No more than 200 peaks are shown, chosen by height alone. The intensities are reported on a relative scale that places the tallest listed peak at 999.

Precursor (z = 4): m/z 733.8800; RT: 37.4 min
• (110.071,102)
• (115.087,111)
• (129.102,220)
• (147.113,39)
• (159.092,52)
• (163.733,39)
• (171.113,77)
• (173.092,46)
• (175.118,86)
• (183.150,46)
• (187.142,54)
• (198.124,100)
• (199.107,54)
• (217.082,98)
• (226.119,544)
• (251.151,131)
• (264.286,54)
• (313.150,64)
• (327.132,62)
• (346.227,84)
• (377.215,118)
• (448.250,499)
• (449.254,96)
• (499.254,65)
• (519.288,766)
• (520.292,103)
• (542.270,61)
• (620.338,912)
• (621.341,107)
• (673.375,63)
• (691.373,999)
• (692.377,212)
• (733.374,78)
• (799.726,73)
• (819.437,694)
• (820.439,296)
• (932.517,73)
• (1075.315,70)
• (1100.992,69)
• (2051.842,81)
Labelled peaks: 159.09 = immonium W, 173.09 = int. AT, 175.12 = y1, 198.12 = a2, 226.12 = b2, 313.15 = b3, 377.22 = y3, 448.25 = y4, 449.25 = y4 isotope, 519.29 = y5, 520.29 = y5 isotope, 620.34 = y6, 621.34 = y6 isotope, 691.37 = y7, 692.38 = y7 isotope, 819.44 = y8, 820.44 = y8 isotope, 932.52 = y9
Best candidate: PQSGMKPLTEGMRKNGTWLQATAATTR at M+1
Certainty: 85%
Other possibilities: PQSGMKPLTEGMRKN(deam)GTWLQATAATTR (confidence 5%)
A deamidated peptide is hard to tell from a heavier isotope of the unmodified one.
Monoisotopic mass: 2930.4855 Da; Protein: Diphthine methyltransferase (DPH7, Q9BTV6); Position in protein: 392-418; Organism: Homo sapiens; Precursor neutral mass: 2931.491 Da (M+1 peak)

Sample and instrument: Species sampled: Homo sapiens. Protein digestion was performed with trypsin. Ions fragmented via HCD.